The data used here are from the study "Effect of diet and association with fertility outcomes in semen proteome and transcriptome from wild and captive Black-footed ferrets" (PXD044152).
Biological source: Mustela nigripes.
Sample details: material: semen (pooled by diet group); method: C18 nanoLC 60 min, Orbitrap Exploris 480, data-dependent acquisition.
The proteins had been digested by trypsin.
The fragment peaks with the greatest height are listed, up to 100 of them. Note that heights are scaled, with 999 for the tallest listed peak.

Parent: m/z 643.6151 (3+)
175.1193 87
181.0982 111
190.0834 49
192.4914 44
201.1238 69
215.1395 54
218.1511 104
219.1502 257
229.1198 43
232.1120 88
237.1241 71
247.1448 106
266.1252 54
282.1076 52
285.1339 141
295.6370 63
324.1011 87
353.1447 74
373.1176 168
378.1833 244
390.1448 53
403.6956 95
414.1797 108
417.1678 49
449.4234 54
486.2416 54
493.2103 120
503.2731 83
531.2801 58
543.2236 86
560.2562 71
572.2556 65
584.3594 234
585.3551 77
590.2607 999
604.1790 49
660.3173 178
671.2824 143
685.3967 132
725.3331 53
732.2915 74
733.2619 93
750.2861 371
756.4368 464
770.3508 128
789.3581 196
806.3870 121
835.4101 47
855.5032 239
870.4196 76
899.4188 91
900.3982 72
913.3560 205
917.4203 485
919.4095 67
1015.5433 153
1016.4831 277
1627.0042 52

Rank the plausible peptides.
FVFHEEQVYC[Carbamidomethyl]PDC[Carbamidomethyl]AK
Match probability: 0.99
Could also be: none close

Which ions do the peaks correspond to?
218.1511,y2 +AK
378.1833,y3 +C[Carbamidomethyl]
493.2103,y4 +D
590.2607,y5 +P
295.6370,y5++
750.2861,y6 +C[Carbamidomethyl]
913.3560,y7 +Y
247.1448,b2 +FV
531.2801,b4 +FH
660.3173,b5 +E
789.3581,b6 +E
917.4203,b7 +Q
1016.4831,b8 +V
201.1238,y2-NH3
572.2556,y5-H2O
732.2915,y6-H2O
733.2619,y6-NH3
899.4188,b7-H2O
900.3982,b7-NH3
219.1502,a2
285.1339,internal FH
324.1011,internal YC[Carbamidomethyl]
373.1176,internal C[Carbamidomethyl]PD
414.1797,internal FHE
543.2236,internal FHEE

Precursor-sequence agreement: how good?
The theoretical m/z is 643.6150, which gives an error of +0.1 ppm.

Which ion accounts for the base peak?
The m/z 590.2607 peak is y5, meaning the last 5 residues (PDCAK), charge 1+.

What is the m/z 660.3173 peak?
Assignment for m/z 660.3173: b5, i.e. the first 5 residues (FVFHE), charge 1+.